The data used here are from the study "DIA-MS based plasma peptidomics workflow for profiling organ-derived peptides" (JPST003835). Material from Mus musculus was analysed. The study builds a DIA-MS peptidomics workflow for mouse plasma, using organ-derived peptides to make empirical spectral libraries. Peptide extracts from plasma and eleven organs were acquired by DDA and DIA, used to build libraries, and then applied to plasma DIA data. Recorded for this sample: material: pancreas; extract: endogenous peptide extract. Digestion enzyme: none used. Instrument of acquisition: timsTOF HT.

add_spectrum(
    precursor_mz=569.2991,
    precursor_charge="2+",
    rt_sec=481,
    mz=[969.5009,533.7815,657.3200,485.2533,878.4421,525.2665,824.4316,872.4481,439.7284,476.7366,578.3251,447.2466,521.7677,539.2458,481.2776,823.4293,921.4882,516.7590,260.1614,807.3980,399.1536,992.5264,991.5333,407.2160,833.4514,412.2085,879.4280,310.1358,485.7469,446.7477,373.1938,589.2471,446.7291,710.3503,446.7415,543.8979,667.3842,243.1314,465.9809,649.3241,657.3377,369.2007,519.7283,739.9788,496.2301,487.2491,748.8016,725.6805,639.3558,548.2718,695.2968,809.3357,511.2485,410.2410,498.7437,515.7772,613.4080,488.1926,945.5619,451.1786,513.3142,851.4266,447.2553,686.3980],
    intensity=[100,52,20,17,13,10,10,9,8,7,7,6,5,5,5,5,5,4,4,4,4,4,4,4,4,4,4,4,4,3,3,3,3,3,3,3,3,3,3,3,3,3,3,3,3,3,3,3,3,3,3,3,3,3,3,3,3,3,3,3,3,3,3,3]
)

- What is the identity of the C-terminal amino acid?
  Glutamine [Q].

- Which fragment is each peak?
  * 260.1614 = y2+
* 657.3200 = y6+
* 872.4481 = y8+
* 969.5009 = y9+
* 485.2533 = y9++
* 533.7815 = y10++
* 481.2776 = b5+
* 578.3251 = b6+
* 878.4421 = b9+
* 439.7284 = b9++
* 991.5333 = b10+
* 243.1314 = y2-NH3+
* 476.7366 = y9-NH3++
* 525.2665 = y10-NH3++
* 410.2410 = PPSK internal
* 511.2485 = PDGQL internal

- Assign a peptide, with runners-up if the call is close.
  APPSKPDGQLQ
Match confidence: 99%

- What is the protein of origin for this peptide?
  Nucleobindin-1 (Nucb1, Q02819), residues 407 to 417.

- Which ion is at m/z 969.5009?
  Assignment for m/z 969.5009: y9+, i.e. the last 9 residues (PSKPDGQLQ), charge 1+.

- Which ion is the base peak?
  m/z 969.5009 represents y9+, namely the last 9 residues (PSKPDGQLQ), charge 1+.

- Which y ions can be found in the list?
  y2, y6, y8, y9 and y10.